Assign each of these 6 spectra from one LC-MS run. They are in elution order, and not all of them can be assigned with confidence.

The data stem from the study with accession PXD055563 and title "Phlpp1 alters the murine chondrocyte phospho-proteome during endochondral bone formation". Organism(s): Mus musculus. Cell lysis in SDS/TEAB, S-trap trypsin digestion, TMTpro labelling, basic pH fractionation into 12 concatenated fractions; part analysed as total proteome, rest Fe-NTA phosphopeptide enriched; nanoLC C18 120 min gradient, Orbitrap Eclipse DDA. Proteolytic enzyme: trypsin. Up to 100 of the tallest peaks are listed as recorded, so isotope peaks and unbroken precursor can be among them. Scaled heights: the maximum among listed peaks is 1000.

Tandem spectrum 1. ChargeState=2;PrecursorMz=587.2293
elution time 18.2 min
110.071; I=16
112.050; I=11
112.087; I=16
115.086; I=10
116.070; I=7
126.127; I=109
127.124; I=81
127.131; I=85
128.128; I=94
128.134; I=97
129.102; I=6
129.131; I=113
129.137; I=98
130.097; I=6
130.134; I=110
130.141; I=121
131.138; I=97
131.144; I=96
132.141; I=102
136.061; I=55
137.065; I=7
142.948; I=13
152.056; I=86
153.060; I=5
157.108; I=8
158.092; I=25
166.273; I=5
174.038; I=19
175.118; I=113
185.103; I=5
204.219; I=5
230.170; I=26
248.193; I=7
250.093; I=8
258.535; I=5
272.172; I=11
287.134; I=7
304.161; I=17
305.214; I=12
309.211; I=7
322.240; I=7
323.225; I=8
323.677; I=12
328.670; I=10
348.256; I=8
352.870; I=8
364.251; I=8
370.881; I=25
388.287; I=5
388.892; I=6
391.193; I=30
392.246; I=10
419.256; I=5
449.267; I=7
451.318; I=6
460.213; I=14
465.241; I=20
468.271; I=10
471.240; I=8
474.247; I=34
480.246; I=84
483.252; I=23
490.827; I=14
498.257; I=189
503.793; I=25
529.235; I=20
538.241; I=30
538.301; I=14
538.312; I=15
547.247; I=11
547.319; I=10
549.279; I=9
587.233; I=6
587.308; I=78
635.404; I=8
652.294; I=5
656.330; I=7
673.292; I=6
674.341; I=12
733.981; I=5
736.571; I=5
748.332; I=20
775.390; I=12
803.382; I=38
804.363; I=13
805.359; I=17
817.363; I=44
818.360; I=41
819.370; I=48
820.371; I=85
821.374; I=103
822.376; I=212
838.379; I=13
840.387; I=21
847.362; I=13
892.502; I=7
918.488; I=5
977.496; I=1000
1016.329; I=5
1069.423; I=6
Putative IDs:
1. (tmtpro)-S(ph)GSS(ph)SER	60%
2. (tmtpro)-S(ph)GS(ph)SSER	20%
3. (tmtpro)-SGS(ph)S(ph)SER	10%
From protein: Serine/arginine repetitive matrix protein 2 (Srrm2, Q8BTI8) | Protein's organism: Mus musculus
Fragment ions (top candidate): 112.09 imm(R-NH3), 126.13 reporter ion, 127.12 reporter ion, 127.13 reporter ion, 128.13 reporter ion, 128.13 reporter ion, 129.13 reporter ion, 129.14 reporter ion, 130.13 reporter ion, 130.14 reporter ion, 131.14 reporter ion, 131.14 reporter ion, 132.14 reporter ion, 157.11 y1-H2O, 158.09 y1-NH3, 175.12 y1, 287.13 y2-NH3, 304.16 y2, 305.21 cleaved tag, 391.19 y3, 460.21 y4-H3PO4, 529.24 b2, 538.24 parent-H3PO4²⁺, 547.25 y5-H3PO4, 587.23 parent²⁺

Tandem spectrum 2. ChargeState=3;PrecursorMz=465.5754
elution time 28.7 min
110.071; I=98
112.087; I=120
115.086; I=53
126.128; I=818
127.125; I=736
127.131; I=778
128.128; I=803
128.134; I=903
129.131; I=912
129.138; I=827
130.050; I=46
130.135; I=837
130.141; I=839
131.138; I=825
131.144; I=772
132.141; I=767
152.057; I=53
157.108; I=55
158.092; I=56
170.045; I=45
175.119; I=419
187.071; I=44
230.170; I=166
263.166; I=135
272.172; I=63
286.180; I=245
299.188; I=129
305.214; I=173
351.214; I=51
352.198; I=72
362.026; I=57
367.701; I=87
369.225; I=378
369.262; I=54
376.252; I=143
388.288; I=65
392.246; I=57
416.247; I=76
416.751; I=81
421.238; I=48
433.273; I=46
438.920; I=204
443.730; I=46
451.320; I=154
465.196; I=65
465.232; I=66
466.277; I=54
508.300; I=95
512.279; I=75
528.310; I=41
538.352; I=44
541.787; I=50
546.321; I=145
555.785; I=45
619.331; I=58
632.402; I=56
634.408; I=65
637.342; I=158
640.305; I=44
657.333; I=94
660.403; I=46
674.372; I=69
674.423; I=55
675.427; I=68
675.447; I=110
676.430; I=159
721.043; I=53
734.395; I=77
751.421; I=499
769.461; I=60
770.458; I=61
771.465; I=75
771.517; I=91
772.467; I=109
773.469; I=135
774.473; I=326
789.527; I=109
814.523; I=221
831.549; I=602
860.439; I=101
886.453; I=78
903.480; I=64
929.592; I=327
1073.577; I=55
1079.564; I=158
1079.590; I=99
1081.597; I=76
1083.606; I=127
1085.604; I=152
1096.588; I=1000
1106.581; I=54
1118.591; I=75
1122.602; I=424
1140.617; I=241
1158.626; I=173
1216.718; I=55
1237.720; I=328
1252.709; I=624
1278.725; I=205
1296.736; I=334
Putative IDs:
1. (tmtpro)-ATS(ph)PERPPR	90%
2. (tmtpro)-AT(ph)SPERPPR	10%
Cleavages seen: 6 of 8 | From protein: Unconventional myosin-XVIIIa (Myo18a, A0A4Y5WWJ7) | Protein's organism: Mus musculus
Fragment ions (top candidate): 112.09 imm(R-NH3), 126.13 reporter ion, 127.13 reporter ion, 127.13 reporter ion, 128.13 reporter ion, 128.13 reporter ion, 129.13 reporter ion, 129.14 reporter ion, 130.14 reporter ion, 130.14 reporter ion, 131.14 reporter ion, 131.14 reporter ion, 132.14 reporter ion, 157.11 y1-H2O, 158.09 y1-NH3, 175.12 y1, 263.17 y4²⁺, 272.17 y2, 305.21 cleaved tag, 351.21 y3-H2O, 352.20 y3-NH3, 367.70 y6-NH3²⁺, 369.23 y3, 376.25 b1, 508.30 y4-NH3, 546.32 b3-H3PO4, 637.34 y5-NH3, 734.40 y6-NH3, 751.42 y6

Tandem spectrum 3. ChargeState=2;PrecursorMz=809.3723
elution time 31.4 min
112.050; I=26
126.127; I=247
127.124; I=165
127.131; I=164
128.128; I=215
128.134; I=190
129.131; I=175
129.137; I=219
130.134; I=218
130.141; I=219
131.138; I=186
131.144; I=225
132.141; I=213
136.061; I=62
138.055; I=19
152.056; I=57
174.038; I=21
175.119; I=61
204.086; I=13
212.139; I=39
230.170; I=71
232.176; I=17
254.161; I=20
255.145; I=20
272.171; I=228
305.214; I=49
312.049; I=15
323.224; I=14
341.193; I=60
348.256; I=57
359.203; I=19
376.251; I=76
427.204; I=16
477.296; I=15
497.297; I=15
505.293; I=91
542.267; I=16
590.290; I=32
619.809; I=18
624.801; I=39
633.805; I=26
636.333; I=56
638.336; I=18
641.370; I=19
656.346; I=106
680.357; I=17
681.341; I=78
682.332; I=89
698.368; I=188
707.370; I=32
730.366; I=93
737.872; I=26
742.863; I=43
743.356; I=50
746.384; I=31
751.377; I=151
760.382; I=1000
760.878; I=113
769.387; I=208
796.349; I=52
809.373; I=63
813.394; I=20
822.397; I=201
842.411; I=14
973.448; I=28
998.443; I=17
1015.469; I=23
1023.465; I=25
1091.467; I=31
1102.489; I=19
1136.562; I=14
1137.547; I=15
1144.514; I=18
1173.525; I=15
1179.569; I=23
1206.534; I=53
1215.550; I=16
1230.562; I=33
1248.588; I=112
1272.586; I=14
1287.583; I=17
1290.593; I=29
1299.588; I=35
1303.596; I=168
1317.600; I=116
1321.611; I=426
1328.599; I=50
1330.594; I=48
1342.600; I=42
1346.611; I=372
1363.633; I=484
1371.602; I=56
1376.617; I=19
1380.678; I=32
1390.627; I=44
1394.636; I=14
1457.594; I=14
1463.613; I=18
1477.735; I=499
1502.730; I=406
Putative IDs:
1. (tmtpro)-AEMADSNRS(ph)PR	99%
Cleavages seen: 9 of 10 | From protein: DNA (cytosine-5)-methyltransferase 1 (Dnmt1, P13864) | Protein's organism: Mus musculus
Fragment ions: 126.13 reporter ion, 127.12 reporter ion, 127.13 reporter ion, 128.13 reporter ion, 128.13 reporter ion, 129.13 reporter ion, 129.14 reporter ion, 130.13 reporter ion, 130.14 reporter ion, 131.14 reporter ion, 131.14 reporter ion, 132.14 reporter ion, 175.12 y1, 254.16 y2-H2O, 255.15 y2-NH3, 272.17 y2, 305.21 cleaved tag, 341.19 y3-H3PO4, 348.26 a1, 376.25 b1, 477.30 a2, 497.30 y4-H3PO4, 505.29 b2, 590.29 b8²⁺, 624.80 b9-H3PO4²⁺, 636.33 b3, 698.37 y6-H3PO4, 707.37 b4, 760.38 parent-H3PO4²⁺, 760.88 parent-H3PO4²⁺+i, 796.35 y6, 809.37 parent²⁺, 813.39 y7-H3PO4, 822.40 b5, 1015.47 y9-H3PO4, 1023.47 b7, 1144.51 y10-H3PO4, 1179.57 b8, 1248.59 b9-H3PO4

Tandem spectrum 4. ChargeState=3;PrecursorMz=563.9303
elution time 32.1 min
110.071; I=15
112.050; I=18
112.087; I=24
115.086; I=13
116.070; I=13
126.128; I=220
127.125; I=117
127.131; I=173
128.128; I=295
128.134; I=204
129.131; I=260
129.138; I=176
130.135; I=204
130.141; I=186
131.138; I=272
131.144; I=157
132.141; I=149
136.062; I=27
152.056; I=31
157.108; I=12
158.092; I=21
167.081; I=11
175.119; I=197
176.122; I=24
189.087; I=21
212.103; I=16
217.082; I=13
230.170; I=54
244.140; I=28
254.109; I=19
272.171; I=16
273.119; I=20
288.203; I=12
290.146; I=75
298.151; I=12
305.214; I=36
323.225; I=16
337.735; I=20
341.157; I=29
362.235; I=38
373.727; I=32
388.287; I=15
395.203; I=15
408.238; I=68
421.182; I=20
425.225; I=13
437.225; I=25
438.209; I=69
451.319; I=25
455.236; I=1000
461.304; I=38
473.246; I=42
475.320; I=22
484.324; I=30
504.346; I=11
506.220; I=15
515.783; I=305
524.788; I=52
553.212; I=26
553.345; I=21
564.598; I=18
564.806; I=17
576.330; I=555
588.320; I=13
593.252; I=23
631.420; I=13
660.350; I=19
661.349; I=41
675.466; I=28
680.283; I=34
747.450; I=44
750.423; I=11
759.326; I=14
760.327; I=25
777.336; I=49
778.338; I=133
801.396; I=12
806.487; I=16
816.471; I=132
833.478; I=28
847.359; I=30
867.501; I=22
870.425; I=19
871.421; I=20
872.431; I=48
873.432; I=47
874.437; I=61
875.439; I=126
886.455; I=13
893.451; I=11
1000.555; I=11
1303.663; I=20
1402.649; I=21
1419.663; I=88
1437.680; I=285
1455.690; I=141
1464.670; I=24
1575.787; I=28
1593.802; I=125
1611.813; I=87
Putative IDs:
1. (tmtpro)-GLRDS(ph)PSSSEDR	90%
Cleavages seen: 10 of 11 | From protein: Torsin-1A-interacting protein 1 (Tor1aip1, Q921T2) | Protein's organism: Mus musculus
Fragment ions: 112.09 imm(R-NH3), 126.13 reporter ion, 127.13 reporter ion, 127.13 reporter ion, 128.13 reporter ion, 128.13 reporter ion, 129.13 reporter ion, 129.14 reporter ion, 130.14 reporter ion, 130.14 reporter ion, 131.14 reporter ion, 131.14 reporter ion, 132.14 reporter ion, 157.11 y1-H2O, 158.09 y1-NH3, 175.12 y1, 176.12 y1+i, 273.12 y2-NH3, 290.15 y2, 305.21 cleaved tag, 362.24 b1, 373.73 b4²⁺, 408.24 b5-H3PO4²⁺, 475.32 b2, 506.22 y4, 593.25 y5, 631.42 b3, 680.28 y6, 759.33 y7-H2O, 777.34 y7

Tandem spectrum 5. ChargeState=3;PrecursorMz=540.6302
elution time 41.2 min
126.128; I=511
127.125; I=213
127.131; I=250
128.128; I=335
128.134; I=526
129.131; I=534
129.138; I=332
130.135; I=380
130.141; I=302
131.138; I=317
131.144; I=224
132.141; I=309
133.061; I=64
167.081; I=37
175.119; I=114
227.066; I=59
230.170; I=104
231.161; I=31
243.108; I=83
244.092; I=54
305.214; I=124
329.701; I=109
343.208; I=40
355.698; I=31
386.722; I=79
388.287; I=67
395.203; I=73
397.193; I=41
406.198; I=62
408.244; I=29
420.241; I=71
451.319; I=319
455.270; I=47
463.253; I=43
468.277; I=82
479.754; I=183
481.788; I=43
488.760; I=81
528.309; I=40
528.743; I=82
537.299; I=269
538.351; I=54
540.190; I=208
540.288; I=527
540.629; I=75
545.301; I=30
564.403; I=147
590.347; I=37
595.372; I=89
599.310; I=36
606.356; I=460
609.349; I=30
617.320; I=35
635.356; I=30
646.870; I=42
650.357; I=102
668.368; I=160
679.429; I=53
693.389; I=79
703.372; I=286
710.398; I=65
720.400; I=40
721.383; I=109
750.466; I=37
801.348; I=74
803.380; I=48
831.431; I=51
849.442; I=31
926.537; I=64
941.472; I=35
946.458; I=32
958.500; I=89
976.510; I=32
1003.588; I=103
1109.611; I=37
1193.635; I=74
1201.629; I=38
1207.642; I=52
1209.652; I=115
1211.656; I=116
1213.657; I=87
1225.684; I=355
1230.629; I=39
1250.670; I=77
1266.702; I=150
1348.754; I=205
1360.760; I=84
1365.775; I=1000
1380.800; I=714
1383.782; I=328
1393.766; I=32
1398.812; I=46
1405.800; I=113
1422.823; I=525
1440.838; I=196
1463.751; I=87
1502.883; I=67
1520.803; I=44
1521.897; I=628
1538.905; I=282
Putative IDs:
1. (tmtpro)-RQS(ph)NADIK(tmtpro)	90%
Cleavages seen: 5 of 7 | From protein: Dedicator of cytokinesis protein 11 (Dock11, A2AF47) | Protein's organism: Mus musculus
Fragment ions: 126.13 reporter ion, 127.13 reporter ion, 127.13 reporter ion, 128.13 reporter ion, 128.13 reporter ion, 129.13 reporter ion, 129.14 reporter ion, 130.14 reporter ion, 130.14 reporter ion, 131.14 reporter ion, 131.14 reporter ion, 132.14 reporter ion, 231.16 b1²⁺, 305.21 cleaved tag, 329.70 b3-H3PO4²⁺, 386.72 b4-H3PO4²⁺, 451.32 y1, 479.75 b6-H3PO4²⁺, 528.74 b6²⁺, 540.63 parent³⁺, 564.40 y2, 679.43 y3, 750.47 y4, 958.50 b6-H3PO4

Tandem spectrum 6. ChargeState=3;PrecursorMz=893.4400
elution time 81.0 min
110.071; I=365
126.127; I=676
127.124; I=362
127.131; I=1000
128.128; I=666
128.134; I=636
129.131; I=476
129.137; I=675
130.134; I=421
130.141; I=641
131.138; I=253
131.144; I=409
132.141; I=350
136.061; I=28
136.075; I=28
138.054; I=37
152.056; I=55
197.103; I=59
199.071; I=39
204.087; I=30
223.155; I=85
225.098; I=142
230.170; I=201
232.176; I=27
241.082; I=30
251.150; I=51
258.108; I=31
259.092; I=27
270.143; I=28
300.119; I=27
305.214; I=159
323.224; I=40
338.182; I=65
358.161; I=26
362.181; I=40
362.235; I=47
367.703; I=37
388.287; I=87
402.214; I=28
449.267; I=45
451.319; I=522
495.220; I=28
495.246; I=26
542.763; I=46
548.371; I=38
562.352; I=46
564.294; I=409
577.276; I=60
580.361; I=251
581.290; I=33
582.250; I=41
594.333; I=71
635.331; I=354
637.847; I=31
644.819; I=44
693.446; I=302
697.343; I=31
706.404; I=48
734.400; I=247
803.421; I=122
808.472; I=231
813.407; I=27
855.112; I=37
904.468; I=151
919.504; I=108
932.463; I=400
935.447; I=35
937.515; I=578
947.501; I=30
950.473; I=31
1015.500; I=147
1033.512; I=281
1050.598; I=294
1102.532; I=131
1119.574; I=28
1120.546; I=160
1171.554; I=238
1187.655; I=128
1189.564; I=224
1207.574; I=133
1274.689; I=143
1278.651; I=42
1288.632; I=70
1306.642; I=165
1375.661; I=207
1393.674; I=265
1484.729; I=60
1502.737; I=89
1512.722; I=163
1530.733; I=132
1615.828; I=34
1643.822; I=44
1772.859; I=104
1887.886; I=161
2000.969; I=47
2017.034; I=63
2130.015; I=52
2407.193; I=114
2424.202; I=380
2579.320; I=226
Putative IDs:
1. (tmtpro)-GSDAVSETSS(ph)VSHIEDLEK(tmtpro)	45%
2. (tmtpro)-GSDAVSETS(ph)SVSHIEDLEK(tmtpro)	30%
3. (tmtpro)-GSDAVS(ph)ETSSVSHIEDLEK(tmtpro)	15%
4. (tmtpro)-GSDAVSET(ph)SSVSHIEDLEK(tmtpro)	5%
From protein: Pyridoxal-dependent decarboxylase domain-containing protein 1 (Pdxdc1, Q99K01) | Protein's organism: Mus musculus
Fragment ions (top candidate): 110.07 imm(H), 126.13 reporter ion, 127.12 reporter ion, 127.13 reporter ion, 128.13 reporter ion, 128.13 reporter ion, 129.13 reporter ion, 129.14 reporter ion, 130.13 reporter ion, 130.14 reporter ion, 131.14 reporter ion, 131.14 reporter ion, 132.14 reporter ion, 197.10 int SH-CO, 223.16 int HI-CO, 225.10 int SH, 251.15 int HI, 305.21 cleaved tag, 338.18 int SHI, 358.16 int IED, 362.24 b1, 449.27 b2, 451.32 y1, 495.22 int HIED, 562.35 y2-H2O, 564.29 b3, 580.36 y2, 594.33 y7²⁺, 635.33 b4, 637.85 y8²⁺, 693.45 y3, 706.40 a5, 734.40 b5, 803.42 b6-H2O, 808.47 y4, 919.50 y5-H2O, 932.46 b7-H2O, 937.52 y5, 950.47 b7, 1033.51 b8-H2O, 1050.60 y6, 1120.55 b9-H2O, 1187.66 y7, 1207.57 b10-H3PO4, 1274.69 y8, 1306.64 b11-H3PO4, 1393.67 b12-H3PO4, 1530.73 b13-H3PO4, 1643.82 b14-H3PO4, 1772.86 b15-H3PO4, 1887.89 b16-H3PO4, 2000.97 b17-H3PO4, 2017.03 y16-H3PO4, 2130.02 b18-H3PO4